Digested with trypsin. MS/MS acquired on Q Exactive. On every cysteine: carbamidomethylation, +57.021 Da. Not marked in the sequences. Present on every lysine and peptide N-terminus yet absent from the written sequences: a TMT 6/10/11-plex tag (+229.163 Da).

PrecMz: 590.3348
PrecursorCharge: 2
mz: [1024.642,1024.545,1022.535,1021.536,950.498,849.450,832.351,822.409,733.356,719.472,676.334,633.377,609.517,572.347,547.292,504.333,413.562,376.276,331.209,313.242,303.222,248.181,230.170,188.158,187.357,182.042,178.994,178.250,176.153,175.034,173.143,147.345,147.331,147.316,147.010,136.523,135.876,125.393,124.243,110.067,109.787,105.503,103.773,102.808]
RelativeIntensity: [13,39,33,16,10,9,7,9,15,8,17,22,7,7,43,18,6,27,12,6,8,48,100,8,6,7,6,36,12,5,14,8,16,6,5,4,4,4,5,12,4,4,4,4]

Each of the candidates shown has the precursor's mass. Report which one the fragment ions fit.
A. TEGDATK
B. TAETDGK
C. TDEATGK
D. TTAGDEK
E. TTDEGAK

E. Matched ions (b and y): 2 for A, 2 for B, 2 for C, 2 for D and 7 for E.

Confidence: very likely, 95%
Matched peaks: y1 (376.276); y3 (504.333); y4 (633.377); y6 (849.450); b3 (547.292); b4 (676.334); b5 (733.356); a1 (303.222); whole tag (230.170)